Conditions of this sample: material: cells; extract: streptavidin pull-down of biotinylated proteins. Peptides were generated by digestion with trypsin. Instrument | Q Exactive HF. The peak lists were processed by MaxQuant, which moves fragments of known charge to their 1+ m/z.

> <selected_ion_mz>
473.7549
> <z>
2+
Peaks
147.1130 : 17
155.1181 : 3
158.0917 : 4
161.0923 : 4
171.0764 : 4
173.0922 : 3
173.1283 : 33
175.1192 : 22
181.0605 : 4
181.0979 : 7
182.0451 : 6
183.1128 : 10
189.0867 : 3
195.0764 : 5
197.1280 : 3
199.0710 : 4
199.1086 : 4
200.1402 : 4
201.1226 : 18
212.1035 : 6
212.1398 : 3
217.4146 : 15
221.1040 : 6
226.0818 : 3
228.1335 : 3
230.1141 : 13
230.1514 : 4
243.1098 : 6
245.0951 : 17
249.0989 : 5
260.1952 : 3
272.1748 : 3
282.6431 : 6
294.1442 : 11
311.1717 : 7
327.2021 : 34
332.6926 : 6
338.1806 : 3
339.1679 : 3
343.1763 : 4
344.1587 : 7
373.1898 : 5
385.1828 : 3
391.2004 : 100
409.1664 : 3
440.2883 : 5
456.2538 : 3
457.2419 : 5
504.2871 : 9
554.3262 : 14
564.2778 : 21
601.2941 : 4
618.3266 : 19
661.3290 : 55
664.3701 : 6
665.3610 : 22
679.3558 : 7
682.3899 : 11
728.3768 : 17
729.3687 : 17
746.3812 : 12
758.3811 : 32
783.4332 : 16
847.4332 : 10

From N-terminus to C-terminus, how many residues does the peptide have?
Length: 8 residues.

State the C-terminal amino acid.
Lysine, symbol K.

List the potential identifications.
VTQNLPM[Oxidation]K (confidence 99%)

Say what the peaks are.
- y1, 147.11
- a2, 173.13
- b2-H2O, 183.11
- b2, 201.12
- y2-CH4SO, 230.15
- y2, 294.14
- b3-H2O, 311.17
- y3-CH4SO, 327.20
- internal TQN, 344.16
- y3-H2O, 373.19
- y3, 391.20
- y4-CH4SO, 440.29
- internal TQNL, 457.24
- y4, 504.29
- y5-CH4SO, 554.33
- y5-NH3, 601.29
- y5, 618.33
- y6-CH4SO, 682.39
- y6-NH3, 729.37
- y6, 746.38
- y7-CH4SO, 783.43
- y7, 847.43

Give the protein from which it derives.
Heterogeneous nuclear ribonucleoprotein U-like protein 2 (HNRNPUL2, Q1KMD3), residues 298 to 305.

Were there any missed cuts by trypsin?
No site was missed.

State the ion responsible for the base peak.
The signal at m/z 391.2004 corresponds to y3, namely the last 3 residues (PMK), charge 1+.